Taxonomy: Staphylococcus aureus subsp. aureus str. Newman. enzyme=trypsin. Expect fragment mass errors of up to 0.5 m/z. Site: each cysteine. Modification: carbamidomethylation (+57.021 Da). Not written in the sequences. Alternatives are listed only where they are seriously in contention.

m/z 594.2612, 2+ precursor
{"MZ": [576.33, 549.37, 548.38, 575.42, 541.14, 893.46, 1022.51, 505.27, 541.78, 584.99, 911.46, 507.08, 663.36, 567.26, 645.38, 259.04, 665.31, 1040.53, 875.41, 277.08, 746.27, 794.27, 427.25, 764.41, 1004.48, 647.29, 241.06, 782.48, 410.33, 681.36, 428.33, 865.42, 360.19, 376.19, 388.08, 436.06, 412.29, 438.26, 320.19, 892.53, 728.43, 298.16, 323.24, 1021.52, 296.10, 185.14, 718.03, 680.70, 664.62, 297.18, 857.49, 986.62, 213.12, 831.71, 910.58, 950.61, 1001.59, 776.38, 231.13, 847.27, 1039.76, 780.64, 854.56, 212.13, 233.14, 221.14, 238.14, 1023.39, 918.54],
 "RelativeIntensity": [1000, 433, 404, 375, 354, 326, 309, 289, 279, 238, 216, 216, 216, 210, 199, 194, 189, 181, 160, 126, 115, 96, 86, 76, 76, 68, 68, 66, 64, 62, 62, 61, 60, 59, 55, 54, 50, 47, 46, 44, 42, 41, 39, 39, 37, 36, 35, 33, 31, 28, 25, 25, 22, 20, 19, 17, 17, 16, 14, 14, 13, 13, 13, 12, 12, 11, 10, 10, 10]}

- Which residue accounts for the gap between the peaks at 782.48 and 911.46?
  They sit 128.98 apart, and that matches glutamate (E) (residue mass 129.04).

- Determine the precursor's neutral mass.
  (m/z − 1.00728) × 2 = 1186.508 Da.

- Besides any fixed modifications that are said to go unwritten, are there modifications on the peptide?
  Yes, it bears a heavy SILAC label on K3.

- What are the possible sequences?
  EGK[Label:13C(6)15N(2)]AEGTTEEE [0.99]

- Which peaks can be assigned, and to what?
  y2-H2O at 259.04; y2 at 277.08; b3 at 323.24; b4-H2O at 376.19; y3-H2O at 388.08; b5-H2O at 505.27; y4 at 507.08; y6-H2O at 647.29; b7-H2O at 663.36; y6 at 665.31; b7 at 681.36; b8-H2O at 764.41; b8 at 782.48; y7 at 794.27; y8 at 865.42; b9-H2O at 893.46; b9 at 911.46; b10-H2O at 1022.51; b10 at 1040.53

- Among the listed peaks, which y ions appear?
  y2, y4, y6, y7 and y8.